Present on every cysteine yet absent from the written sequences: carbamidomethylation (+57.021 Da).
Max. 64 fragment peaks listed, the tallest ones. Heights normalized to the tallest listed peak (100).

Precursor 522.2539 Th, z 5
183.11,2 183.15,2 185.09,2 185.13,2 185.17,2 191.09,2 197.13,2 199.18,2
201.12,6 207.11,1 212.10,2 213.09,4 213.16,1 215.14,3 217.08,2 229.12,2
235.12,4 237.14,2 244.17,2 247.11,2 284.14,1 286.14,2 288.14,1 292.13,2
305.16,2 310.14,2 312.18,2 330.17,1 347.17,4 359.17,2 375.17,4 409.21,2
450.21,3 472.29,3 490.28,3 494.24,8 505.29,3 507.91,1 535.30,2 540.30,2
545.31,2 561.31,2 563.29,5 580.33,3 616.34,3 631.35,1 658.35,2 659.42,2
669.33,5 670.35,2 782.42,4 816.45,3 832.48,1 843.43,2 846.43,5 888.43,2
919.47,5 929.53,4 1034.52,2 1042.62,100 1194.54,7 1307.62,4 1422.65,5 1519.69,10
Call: SGAPHIPWLEPDICDHLEEVHR, confident
Elemental formula: C115H171N33O35S | Calculated monoisotopic mass: 2606.2336 Da | Error: -0.2 ppm | Protein: Coproporphyrin III ferrochelatase (hemH, A0ABY3YYA2) | Protein positions: 258-279 | Taxon: Streptomyces rimosus | Measured neutral mass: 2606.233 Da | Stretches of unproven order: S1-H5, P7-W8, L9-E10, E19-V20, H21-R22
Fragment assignments:
- y2+, 312.18
- b5+, 450.21
- a6+, 535.30
- y4+, 540.30
- b6+, 563.29
- y5+, 669.33
- y6+, 782.42
- b8+, 846.43
- y7+, 919.47
- y8+, 1034.52
- y9+, 1194.54
- y10+, 1307.62
- y11+, 1422.65
- y12+, 1519.69

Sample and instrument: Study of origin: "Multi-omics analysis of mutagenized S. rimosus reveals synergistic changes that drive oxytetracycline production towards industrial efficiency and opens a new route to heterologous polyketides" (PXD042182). Source species: Streptomyces rimosus subsp. rimosus. The protein sample was treated with trypsin for digestion. Instrument used: Q Exactive HF. These are deconvoluted peaks, so an ion of higher charge, the precursor included, can appear at its 1+ m/z.